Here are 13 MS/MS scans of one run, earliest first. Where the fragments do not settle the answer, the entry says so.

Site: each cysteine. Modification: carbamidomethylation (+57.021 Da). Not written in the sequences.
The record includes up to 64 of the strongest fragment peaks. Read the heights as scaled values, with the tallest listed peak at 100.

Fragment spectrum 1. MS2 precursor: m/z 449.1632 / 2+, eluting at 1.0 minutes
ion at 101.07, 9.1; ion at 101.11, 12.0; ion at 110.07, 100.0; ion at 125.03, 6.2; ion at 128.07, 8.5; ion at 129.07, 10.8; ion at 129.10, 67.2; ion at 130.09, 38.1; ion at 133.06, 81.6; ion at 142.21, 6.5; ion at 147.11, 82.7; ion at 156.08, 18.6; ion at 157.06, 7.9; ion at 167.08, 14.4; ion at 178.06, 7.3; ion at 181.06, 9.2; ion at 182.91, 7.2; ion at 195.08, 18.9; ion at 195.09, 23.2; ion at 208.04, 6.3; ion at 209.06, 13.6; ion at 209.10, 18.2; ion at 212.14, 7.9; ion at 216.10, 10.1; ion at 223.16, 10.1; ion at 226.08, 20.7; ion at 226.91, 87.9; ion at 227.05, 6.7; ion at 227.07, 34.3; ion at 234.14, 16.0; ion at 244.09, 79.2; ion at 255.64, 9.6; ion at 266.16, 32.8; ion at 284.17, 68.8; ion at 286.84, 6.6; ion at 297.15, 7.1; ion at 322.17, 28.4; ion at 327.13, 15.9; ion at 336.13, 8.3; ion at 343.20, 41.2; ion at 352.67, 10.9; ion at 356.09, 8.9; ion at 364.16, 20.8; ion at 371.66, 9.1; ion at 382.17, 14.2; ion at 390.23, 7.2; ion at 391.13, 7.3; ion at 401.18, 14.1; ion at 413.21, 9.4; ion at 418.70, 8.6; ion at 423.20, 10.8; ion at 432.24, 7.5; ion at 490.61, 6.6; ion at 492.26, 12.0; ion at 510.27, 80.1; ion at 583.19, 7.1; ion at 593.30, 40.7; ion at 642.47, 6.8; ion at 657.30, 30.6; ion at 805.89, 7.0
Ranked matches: none found
Neutral mass: 896.312 Da

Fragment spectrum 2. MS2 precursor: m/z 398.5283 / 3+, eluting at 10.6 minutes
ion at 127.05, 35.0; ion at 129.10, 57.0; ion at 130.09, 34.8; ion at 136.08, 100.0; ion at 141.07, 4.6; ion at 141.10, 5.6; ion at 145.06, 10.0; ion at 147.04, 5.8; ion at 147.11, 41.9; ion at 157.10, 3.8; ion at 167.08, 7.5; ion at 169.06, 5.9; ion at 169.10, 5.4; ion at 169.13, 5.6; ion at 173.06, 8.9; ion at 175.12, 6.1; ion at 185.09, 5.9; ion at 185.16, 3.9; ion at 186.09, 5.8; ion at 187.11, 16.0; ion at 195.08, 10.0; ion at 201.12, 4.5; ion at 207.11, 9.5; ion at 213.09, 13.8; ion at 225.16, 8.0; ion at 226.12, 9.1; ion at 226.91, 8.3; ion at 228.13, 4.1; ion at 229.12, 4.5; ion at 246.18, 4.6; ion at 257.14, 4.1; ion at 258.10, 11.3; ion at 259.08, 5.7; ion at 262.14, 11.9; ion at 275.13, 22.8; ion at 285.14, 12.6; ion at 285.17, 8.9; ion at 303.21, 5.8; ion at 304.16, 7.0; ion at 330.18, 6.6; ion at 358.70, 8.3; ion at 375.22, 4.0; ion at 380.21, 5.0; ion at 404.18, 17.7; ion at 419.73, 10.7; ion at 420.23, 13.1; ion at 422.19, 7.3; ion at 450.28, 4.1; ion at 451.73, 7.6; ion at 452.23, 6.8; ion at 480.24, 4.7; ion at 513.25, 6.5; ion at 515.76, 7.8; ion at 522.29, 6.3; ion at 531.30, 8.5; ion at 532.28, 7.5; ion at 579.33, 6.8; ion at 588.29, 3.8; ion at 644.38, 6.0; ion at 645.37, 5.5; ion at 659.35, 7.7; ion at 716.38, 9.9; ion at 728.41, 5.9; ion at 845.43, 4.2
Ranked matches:
* YANEHERFK (prob. 0.99)
Precursor error: +0.5 ppm | Protein match: Amyloid-beta precursor-like protein (Q06BR2) | Neutral mass: 1192.563 Da
What each peak is: 129.10 (y1-18), 130.09 (y1-17), 136.08 (immonium Y), 147.11 (y1), 207.11 (a2), 358.70 (y5(2+)), 450.28 (y3), 480.24 (y7(2+)), 515.76 (y8(2+)), 579.33 (y4), 716.38 (y5), 845.43 (y6)

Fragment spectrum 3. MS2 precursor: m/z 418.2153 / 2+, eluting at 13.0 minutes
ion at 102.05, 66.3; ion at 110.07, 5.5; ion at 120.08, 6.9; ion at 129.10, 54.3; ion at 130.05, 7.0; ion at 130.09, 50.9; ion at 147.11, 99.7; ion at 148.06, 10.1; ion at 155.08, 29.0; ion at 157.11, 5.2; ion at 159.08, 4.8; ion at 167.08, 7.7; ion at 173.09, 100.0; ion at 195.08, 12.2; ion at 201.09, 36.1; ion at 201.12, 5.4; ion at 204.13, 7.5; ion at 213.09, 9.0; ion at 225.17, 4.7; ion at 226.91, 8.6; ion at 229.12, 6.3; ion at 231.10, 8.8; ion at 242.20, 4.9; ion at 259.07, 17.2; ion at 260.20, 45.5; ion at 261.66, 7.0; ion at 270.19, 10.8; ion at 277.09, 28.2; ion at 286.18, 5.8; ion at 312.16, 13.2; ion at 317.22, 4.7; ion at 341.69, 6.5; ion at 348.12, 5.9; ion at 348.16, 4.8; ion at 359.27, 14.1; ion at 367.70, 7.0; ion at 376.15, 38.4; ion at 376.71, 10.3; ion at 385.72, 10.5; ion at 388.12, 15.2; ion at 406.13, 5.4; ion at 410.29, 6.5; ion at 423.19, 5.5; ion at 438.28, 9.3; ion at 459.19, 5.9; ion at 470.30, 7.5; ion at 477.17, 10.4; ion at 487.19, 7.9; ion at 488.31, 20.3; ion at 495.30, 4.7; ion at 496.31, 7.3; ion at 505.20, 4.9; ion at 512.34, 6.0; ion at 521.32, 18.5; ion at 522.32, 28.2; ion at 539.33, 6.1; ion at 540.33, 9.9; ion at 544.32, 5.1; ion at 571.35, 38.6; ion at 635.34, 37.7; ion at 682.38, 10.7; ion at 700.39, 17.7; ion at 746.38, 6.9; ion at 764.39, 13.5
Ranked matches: no confident match
Neutral mass: 834.416 Da

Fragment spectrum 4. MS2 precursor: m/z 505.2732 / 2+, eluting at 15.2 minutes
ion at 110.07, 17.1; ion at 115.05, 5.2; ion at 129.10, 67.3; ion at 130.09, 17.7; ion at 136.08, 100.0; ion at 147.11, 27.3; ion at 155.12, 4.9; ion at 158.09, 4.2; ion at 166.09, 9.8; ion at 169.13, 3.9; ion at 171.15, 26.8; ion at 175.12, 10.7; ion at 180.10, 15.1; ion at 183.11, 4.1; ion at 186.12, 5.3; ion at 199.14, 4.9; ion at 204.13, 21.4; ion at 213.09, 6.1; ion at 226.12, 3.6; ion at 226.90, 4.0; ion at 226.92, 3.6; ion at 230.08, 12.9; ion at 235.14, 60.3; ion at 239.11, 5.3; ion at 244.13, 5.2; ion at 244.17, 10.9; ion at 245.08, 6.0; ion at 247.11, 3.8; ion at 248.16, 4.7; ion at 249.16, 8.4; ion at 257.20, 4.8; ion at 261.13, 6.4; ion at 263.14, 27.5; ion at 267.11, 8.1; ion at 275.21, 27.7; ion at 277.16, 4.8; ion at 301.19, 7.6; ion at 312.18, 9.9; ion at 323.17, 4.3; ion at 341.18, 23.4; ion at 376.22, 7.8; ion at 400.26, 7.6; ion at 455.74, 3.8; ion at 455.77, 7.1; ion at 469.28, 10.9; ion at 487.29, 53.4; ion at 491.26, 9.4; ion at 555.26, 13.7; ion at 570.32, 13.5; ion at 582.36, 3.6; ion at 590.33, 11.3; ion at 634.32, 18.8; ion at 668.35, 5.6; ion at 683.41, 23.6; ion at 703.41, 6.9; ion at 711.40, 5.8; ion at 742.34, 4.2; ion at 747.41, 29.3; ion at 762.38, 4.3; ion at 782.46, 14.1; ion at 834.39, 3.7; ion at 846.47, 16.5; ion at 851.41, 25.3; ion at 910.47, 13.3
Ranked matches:
* VYLM[Oxidation]PDKK (prob. 0.95)
Precursor error: +0.4 ppm | Neutral mass: 1008.532 Da
What each peak is: 129.10 (y1-18), 130.09 (y1-17), 136.08 (immonium Y), 147.11 (y1), 213.09 (internal PD), 235.14 (a2), 244.13 (internal DK), 249.16 (internal YL-28), 257.20 (y2-18), 261.13 (internal LM[Oxidation]), 263.14 (b2), 275.21 (y2), 277.16 (internal YL), 341.18 (internal PDK), 376.22 (b3), 455.74 (y7(2+)), 469.28 (y4-18), 487.29 (y4), 570.32 (y5-64), 634.32 (y5), 683.41 (y6-64), 747.41 (y6), 846.47 (y7-64), 910.47 (y7)

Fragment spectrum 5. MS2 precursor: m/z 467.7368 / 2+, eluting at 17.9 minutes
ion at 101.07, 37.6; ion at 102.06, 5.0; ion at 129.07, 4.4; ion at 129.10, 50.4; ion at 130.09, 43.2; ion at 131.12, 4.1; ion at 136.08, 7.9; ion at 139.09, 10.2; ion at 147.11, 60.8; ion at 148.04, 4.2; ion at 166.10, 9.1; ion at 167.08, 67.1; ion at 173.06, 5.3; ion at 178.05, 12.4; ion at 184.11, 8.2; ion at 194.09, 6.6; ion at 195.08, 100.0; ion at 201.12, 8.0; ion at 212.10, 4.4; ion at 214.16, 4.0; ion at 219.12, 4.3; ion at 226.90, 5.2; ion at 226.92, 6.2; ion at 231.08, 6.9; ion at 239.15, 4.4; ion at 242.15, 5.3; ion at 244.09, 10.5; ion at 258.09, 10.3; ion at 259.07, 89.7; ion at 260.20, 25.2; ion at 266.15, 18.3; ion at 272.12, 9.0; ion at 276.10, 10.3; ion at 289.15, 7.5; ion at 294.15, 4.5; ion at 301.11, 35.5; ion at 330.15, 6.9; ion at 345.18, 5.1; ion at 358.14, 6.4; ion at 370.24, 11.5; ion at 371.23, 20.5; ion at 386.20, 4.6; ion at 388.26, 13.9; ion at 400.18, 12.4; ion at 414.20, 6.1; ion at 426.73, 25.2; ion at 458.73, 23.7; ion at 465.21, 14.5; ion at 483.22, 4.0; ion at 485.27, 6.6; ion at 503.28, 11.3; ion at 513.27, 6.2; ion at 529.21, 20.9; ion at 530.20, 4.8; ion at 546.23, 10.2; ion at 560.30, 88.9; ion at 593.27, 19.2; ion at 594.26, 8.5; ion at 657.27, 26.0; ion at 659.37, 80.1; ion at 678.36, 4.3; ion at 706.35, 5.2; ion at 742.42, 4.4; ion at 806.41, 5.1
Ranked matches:
* QM[Oxidation]VGDQLK (prob. 0.99)
Precursor error: +0.1 ppm | Protein match: Complexin (cpx, Q95PA1) | Neutral mass: 933.459 Da
What each peak is: 101.07 (a1), 129.10 (y1-18), 130.09 (y1-17), 147.11 (y1), 173.06 (internal GD), 212.10 (b2-64), 214.16 (internal QL-28), 242.15 (internal QL), 244.09 (internal DQ), 258.09 (b2-18), 259.07 (b2-17), 260.20 (y2), 272.12 (internal VGD), 276.10 (b2), 301.11 (internal GDQ), 358.14 (b3-17), 370.24 (y3-18), 371.23 (y3-17), 388.26 (y3), 400.18 (internal VGDQ), 458.73 (p-18(2+)), 483.22 (b5-64), 485.27 (y4-18), 503.28 (y4), 529.21 (b5-18), 560.30 (y5), 657.27 (b6-18), 659.37 (y6), 806.41 (y7)

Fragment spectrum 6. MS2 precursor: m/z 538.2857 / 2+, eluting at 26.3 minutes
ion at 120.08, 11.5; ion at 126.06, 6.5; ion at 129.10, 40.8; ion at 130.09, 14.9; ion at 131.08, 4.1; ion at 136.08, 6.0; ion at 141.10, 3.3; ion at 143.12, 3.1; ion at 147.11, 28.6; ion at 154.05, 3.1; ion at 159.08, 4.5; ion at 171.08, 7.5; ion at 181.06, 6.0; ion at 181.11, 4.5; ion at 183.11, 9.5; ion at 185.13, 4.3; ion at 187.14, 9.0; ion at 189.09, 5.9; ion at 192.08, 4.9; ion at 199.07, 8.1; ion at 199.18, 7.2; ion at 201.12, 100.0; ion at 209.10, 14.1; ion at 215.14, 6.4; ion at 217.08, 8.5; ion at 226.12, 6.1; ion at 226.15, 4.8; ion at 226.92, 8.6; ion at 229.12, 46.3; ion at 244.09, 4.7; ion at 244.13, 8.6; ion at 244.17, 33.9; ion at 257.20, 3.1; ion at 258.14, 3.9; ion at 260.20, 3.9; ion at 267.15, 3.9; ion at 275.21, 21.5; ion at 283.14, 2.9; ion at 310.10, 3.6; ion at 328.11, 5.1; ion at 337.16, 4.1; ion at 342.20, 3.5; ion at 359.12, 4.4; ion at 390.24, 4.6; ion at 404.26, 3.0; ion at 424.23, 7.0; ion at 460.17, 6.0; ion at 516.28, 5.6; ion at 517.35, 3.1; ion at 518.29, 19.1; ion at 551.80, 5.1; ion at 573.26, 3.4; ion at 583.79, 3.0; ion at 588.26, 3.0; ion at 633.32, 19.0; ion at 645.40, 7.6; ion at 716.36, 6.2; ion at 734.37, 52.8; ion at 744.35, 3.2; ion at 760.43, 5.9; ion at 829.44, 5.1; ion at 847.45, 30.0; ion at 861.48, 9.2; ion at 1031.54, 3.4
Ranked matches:
* DLLTDGADKK (prob. 0.98)
Precursor error: +1.1 ppm | Protein match: Kinesin-like protein unc-104 (B6RJZ4) | Neutral mass: 1074.557 Da
What each peak is: 129.10 (y1-18), 130.09 (y1-17), 147.11 (y1), 187.14 (internal LT-28), 189.09 (internal TD-28), 199.07 (internal TD-18), 201.12 (a2), 215.14 (internal LT), 217.08 (internal TD), 229.12 (b2), 244.09 (internal DGA), 244.13 (internal DK), 257.20 (y2-18), 275.21 (y2), 342.20 (b3), 359.12 (internal DGAD), 390.24 (y3), 424.23 (y8(2+)), 518.29 (y5), 633.32 (y6), 716.36 (y7-18), 734.37 (y7), 829.44 (y8-18), 847.45 (y8)

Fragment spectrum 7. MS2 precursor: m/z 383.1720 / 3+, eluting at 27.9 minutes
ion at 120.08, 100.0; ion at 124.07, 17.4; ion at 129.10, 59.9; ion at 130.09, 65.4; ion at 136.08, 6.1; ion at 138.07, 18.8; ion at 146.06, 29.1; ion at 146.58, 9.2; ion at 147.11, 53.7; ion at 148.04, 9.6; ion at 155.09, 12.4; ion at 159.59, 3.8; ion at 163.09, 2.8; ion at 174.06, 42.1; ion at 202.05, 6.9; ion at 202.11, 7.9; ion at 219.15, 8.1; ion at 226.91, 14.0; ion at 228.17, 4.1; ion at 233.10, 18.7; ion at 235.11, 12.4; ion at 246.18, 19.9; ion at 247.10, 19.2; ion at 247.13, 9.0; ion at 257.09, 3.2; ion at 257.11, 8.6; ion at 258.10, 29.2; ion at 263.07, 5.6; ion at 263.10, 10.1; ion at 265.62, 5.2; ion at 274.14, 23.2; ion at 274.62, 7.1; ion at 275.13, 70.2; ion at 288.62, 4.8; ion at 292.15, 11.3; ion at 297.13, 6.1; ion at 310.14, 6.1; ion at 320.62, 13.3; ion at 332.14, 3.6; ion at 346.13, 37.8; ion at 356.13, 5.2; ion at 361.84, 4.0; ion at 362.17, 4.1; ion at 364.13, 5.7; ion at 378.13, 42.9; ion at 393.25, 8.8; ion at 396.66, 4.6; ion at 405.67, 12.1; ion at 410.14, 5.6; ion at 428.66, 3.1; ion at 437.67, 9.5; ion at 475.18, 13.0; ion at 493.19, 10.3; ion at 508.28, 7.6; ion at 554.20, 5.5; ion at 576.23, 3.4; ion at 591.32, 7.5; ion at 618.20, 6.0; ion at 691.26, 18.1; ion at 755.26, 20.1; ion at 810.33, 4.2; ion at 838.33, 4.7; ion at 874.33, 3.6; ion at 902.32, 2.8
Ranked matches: no reliable match
Neutral mass: 1146.494 Da

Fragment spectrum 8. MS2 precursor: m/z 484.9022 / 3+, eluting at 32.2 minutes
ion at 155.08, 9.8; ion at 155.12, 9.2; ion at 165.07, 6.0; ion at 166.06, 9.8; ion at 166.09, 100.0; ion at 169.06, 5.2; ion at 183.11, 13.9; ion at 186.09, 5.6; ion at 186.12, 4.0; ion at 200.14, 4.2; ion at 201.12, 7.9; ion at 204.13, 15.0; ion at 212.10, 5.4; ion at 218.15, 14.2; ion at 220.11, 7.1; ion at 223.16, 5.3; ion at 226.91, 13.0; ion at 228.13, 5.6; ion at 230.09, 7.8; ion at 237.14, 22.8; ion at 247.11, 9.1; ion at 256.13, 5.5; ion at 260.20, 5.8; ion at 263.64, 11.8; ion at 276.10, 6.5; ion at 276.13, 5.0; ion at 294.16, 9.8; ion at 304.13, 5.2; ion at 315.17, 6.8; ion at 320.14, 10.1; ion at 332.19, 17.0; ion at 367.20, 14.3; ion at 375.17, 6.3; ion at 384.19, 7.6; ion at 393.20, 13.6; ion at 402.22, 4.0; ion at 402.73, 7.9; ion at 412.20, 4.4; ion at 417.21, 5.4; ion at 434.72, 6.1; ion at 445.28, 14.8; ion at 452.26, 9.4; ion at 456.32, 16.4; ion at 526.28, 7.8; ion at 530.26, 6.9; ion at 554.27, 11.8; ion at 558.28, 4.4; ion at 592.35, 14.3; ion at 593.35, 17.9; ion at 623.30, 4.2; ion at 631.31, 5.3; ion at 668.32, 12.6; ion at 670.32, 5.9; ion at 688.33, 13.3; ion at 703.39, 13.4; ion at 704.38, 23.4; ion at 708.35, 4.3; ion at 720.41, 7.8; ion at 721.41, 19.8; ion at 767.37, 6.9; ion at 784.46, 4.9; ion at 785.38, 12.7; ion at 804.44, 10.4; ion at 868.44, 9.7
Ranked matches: no confident match
Neutral mass: 1451.685 Da

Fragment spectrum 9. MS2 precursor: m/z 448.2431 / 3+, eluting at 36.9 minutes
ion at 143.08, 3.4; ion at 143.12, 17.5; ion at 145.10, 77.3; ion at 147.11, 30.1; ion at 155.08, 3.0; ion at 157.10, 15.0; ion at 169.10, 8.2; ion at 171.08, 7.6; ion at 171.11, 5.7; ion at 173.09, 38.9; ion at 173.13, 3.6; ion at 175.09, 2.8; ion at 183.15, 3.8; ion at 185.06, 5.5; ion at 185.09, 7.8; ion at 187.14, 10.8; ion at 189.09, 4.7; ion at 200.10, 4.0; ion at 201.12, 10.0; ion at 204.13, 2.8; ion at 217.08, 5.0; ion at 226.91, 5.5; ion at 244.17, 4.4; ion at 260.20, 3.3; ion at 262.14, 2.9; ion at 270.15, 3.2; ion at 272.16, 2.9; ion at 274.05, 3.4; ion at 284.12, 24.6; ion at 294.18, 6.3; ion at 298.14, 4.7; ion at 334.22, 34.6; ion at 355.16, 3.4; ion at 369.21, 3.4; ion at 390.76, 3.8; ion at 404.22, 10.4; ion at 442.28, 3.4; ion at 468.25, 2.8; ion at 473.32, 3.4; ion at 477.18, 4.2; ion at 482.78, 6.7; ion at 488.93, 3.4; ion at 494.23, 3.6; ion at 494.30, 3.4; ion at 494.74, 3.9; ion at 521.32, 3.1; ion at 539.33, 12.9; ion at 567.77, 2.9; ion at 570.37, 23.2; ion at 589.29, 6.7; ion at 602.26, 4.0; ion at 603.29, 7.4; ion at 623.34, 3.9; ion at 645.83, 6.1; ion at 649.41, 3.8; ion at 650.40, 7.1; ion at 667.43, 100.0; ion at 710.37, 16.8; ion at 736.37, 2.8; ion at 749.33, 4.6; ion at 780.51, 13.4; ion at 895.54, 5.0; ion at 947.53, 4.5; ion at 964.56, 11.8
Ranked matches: none found
Neutral mass: 1341.707 Da

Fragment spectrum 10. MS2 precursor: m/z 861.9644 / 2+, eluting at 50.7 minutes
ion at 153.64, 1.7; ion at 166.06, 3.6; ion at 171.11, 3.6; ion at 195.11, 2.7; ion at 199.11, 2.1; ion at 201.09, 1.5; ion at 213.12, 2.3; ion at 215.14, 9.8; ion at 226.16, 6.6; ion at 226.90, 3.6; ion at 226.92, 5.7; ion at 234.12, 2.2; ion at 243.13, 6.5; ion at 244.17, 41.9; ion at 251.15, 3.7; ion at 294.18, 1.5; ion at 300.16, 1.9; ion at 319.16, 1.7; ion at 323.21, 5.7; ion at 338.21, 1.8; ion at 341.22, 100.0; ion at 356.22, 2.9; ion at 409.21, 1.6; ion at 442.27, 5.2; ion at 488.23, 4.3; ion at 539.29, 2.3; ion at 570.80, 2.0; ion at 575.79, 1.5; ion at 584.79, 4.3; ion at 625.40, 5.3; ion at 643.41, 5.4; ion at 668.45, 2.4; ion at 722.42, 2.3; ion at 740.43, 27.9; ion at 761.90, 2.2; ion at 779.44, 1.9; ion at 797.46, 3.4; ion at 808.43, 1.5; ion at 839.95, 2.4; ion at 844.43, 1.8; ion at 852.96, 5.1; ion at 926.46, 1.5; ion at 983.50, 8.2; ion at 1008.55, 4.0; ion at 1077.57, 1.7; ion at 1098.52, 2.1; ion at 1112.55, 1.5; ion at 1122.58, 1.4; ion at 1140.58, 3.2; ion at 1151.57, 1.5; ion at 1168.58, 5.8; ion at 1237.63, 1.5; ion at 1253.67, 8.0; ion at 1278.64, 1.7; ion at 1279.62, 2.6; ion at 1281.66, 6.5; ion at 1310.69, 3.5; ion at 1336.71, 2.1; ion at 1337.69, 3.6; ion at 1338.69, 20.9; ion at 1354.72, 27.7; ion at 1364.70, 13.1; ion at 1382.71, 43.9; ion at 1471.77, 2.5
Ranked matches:
* EILLRDGPNCLTPPK (prob. 0.99)
Precursor error: +0.5 ppm | Protein match: Sodium/potassium-transporting ATPase subunit alpha (A4LAB2) | Neutral mass: 1721.914 Da
What each peak is: 171.11 (internal TP-28), 195.11 (internal PP), 199.11 (internal TP), 215.14 (a2), 226.16 (y2-18), 243.13 (b2), 244.17 (y2), 323.21 (y3-18), 338.21 (b3-18), 341.22 (y3), 356.22 (b3), 442.27 (y4), 575.79 (b10-18(2+)), 584.79 (b10(2+)), 625.40 (b5), 722.42 (b6-18), 740.43 (b6), 779.44 (b7-18), 797.46 (b7), 852.96 (p-18(2+)), 983.50 (y9), 1008.55 (b9), 1098.52 (y10), 1140.58 (a10), 1168.58 (b10), 1253.67 (a11), 1281.66 (b11), 1354.72 (a12), 1364.70 (b12-18), 1382.71 (b12)

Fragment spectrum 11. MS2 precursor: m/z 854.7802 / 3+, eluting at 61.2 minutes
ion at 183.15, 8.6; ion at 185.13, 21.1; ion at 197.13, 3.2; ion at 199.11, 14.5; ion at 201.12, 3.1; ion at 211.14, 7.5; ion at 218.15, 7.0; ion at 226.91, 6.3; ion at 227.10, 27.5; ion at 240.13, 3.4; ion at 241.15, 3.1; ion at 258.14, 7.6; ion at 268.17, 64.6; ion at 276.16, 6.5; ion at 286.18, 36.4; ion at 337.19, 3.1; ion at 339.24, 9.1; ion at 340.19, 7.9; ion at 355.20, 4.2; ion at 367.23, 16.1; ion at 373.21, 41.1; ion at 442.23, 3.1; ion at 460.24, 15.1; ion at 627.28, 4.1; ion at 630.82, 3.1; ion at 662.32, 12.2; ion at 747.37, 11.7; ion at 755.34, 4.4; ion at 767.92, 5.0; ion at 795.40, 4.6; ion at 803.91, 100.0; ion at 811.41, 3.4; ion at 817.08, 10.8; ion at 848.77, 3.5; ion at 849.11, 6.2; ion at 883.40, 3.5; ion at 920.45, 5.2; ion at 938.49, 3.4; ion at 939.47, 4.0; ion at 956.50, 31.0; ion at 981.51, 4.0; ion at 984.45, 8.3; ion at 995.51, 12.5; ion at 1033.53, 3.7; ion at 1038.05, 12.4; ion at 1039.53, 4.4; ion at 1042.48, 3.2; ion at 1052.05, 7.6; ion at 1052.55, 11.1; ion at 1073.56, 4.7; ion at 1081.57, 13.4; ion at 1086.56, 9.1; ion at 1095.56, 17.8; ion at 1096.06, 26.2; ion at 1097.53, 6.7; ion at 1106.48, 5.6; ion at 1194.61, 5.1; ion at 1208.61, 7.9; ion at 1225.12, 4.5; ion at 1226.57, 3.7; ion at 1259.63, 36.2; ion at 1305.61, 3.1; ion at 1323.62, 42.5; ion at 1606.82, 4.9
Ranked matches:
* IPIEELYRRYGTDPTQGLSPEK (prob. 0.90)
Precursor error: +2.4 ppm | Protein match: Sodium/potassium-transporting ATPase subunit alpha (A4LAB2) | Neutral mass: 2561.319 Da
What each peak is: 183.15 (a2), 211.14 (b2), 258.14 (y2-18), 276.16 (y2), 340.19 (internal PIE), 355.20 (y3-18), 373.21 (y3), 442.23 (y4-18), 460.24 (y4), 795.40 (b13-17(2+)), 803.91 (b13(2+)), 817.08 (y21(3+)), 848.77 (p-18(3+)), 849.11 (p-17(3+)), 938.49 (y9-18), 939.47 (y9-17), 956.50 (y9), 995.51 (b17(2+)), 1052.05 (b18(2+)), 1052.55 (b18(2+) isotope), 1086.56 (b19-18(2+)), 1095.56 (b19(2+)), 1096.06 (b19(2+) isotope), 1208.61 (b21(2+)), 1225.12 (y21(2+)), 1606.82 (b13)

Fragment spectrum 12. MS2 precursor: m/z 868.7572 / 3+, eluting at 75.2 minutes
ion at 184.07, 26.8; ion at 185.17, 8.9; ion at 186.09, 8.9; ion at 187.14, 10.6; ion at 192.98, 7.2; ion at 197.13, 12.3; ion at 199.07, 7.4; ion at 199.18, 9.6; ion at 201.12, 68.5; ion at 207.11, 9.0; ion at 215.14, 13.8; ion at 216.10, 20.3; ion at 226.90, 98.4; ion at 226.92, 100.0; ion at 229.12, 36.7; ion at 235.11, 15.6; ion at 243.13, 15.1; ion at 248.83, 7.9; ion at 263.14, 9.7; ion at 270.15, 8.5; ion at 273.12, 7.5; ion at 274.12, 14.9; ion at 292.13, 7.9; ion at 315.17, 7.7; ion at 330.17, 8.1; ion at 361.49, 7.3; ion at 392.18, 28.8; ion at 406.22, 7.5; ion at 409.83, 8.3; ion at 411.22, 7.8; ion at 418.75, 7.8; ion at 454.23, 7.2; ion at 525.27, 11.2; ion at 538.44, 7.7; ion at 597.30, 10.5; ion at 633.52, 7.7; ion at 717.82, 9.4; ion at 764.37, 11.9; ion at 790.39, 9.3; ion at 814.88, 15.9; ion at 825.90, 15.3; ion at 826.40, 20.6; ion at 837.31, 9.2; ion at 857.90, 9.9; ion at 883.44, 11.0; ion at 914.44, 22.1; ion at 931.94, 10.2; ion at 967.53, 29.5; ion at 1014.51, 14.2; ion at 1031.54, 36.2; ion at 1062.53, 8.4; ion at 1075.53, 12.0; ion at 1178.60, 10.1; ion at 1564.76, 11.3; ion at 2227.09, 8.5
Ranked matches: unassigned
Neutral mass: 2603.250 Da

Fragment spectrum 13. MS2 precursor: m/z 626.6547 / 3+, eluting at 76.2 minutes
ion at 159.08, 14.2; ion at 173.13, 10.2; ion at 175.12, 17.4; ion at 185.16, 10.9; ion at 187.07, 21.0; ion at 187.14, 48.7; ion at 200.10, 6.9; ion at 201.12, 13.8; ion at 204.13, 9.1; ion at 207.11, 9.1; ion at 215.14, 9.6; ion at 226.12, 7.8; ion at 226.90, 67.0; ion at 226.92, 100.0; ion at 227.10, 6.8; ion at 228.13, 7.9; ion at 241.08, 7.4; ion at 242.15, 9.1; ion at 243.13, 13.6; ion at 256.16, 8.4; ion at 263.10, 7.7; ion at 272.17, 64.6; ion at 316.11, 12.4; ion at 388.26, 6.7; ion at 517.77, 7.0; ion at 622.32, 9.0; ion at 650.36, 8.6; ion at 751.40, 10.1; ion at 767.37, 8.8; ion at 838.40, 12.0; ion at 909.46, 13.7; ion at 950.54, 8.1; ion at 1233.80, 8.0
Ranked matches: unidentified
Neutral mass: 1876.942 Da

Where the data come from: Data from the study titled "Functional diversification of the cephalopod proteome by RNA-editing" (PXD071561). Origin (species): Doryteuthis pealeii. Digestion of the proteins employed trypsin. Instrument: Orbitrap Exploris 480; fragmentation: HCD.